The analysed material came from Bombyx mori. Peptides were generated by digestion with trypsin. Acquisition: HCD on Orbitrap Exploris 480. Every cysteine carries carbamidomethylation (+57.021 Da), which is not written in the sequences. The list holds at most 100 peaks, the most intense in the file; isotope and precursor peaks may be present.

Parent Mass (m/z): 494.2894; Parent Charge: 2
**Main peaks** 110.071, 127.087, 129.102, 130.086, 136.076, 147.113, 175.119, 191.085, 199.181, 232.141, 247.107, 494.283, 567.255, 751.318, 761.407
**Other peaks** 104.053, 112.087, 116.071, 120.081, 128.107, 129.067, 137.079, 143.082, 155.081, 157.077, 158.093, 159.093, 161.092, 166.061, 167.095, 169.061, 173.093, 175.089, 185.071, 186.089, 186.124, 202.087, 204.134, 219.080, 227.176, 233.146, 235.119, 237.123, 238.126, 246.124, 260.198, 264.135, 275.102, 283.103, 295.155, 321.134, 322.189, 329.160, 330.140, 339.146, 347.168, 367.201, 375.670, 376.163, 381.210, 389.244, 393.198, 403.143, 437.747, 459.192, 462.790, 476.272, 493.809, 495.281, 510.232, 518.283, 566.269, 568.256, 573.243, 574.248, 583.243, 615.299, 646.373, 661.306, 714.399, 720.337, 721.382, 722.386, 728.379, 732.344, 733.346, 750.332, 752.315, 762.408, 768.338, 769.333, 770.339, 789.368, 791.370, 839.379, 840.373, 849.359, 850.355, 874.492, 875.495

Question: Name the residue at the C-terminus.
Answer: Residue: lysine (K).

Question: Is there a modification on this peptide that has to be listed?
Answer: No, there is none to report.

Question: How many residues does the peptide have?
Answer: It has 8 residues.

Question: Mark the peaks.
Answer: y1+ +K 147.113, y2+ +L 260.198, y3+ +E 389.244, y4+ +E 518.283, y5+ +K 646.373, y6+ +D 761.407, y6++ 381.210, y7+ +L 874.492, y7++ 437.747, b2+ +IL 227.176, b6+ 728.379, y1-H2O+ 129.102, y1-NH3+ 130.086, a2+ 199.181, y6+ 13C 762.408, y7+ 13C 875.495

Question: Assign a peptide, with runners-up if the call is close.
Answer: ILDKEELK (secure, 99%)

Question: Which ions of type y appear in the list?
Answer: y1, y2, y3, y4, y5, y6 and y7.

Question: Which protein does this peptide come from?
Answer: Methanethiol oxidase (A0A8R2R1E9), residues 368 to 375; it is shared, with other genes numbering 2.

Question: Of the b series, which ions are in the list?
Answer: b2 and b6.

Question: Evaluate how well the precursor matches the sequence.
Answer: That is an error of -0.6 ppm, since the calculated m/z is 494.2897.